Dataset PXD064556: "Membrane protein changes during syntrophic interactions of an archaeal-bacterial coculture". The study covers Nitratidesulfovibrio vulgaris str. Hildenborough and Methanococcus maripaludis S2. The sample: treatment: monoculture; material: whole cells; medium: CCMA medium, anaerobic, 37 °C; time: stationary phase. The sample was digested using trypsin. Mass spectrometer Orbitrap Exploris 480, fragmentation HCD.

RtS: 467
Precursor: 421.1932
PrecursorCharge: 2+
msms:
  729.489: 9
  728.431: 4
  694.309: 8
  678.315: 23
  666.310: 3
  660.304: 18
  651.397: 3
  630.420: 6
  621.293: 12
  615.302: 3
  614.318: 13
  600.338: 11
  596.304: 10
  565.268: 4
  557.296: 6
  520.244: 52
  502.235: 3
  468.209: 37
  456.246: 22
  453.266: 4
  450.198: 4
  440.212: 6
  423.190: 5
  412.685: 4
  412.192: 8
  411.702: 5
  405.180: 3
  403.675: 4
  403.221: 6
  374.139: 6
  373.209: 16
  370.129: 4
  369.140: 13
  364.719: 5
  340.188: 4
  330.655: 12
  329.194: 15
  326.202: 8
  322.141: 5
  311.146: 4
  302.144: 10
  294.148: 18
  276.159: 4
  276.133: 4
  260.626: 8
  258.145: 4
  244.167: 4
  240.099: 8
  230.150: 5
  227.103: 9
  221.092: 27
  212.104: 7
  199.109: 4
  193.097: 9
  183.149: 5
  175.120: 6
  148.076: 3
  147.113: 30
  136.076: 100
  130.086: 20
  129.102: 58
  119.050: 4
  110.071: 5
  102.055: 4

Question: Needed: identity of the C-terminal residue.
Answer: Lysine, written K.

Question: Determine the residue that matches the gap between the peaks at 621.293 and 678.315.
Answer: Measured gap 57.022 versus residue mass 57.021: a match to glycine (G).

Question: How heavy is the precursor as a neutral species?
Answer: Result 840.372 Da; calc: (m/z − 1.00728) × 2.

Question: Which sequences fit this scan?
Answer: YGTPEM[+15.9949]K
Assignment confidence: 0.99

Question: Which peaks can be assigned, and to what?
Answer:
102.055 imm E
129.102 y1-18
130.086 y1-17
136.076 imm Y
147.113 y1
193.097 a2
199.109 internal TP
221.092 b2
227.103 internal PE
230.150 y2-64
260.626 y4^2
294.148 y2
302.144 y5-18^2
311.146 y5^2
322.141 b3
330.655 y6-18^2
374.139 internal PEM[+15.9949]
405.180 y3-18
423.190 y3
456.246 y4-64
502.235 y4-18
520.244 y4
557.296 y5-64
614.318 y6-64
621.293 y5
660.304 y6-18
678.315 y6

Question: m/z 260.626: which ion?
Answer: m/z 260.626 is labelled y4^2, which refers to the last 4 residues (PEMK), charge 2+.

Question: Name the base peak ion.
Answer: The peak at m/z 136.076 comes from imm Y, that is, the immonium ion of tyrosine.

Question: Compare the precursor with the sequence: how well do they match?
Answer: With a calculated m/z of 421.1917, the error comes to +3.7 ppm.